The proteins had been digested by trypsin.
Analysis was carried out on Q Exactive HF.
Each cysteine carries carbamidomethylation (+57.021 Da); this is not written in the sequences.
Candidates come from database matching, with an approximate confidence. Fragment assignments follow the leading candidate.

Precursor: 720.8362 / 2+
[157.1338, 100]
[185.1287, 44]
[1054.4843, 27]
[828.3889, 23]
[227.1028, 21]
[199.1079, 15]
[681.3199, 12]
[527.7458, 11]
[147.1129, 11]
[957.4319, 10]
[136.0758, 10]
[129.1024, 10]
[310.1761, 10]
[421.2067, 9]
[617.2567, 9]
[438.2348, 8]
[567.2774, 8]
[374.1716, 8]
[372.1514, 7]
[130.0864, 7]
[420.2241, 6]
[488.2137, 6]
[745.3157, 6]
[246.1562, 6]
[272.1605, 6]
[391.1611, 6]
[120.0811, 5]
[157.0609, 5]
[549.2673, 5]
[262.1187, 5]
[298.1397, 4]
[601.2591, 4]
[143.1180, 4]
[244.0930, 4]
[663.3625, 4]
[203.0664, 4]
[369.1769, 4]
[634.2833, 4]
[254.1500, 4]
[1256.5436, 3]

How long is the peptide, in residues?
Length: 12 residues.

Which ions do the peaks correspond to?
* 147.1129 = y1 +K
* 310.1761 = y2 +Y
* 438.2348 = y3 +Q
* 567.2774 = y4 +E
* 681.3199 = y5 +N
* 828.3889 = y6 +F
* 957.4319 = y7 +E
* 1054.4843 = y8 +P
* 527.7458 = y8++
* 1256.5436 = y10 +SD
* 185.1287 = b2 +AL
* 272.1605 = b3 +S
* 129.1024 = y1-H2O
* 130.0864 = y1-NH3
* 420.2241 = y3-H2O
* 421.2067 = y3-NH3
* 549.2673 = y4-H2O
* 254.1500 = b3-H2O
* 369.1769 = b4-H2O
* 157.1338 = a2
* 199.1079 = internal PE-CO
* 203.0664 = internal SD
* 227.1028 = internal PE
* 244.0930 = internal NE
* 262.1187 = internal FN
* 372.1514 = internal NEQ
* 374.1716 = internal PEF
* 391.1611 = internal EFN
* 488.2137 = internal PEFN
* 617.2567 = internal PEFNE
* 745.3157 = internal PEFNEQ
* 120.0811 = imm F
* 136.0758 = imm Y

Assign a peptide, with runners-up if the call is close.
* ALSDPEFNEQYK	99%

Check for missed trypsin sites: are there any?
None present.

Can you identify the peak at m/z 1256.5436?
m/z 1256.5436 represents y10, namely the last 10 residues (SDPEFNEQYK), charge 1+.

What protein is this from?
Thymidylate synthase (thyA, P67046), residues 111 to 122.

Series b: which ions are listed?
b2 and b3.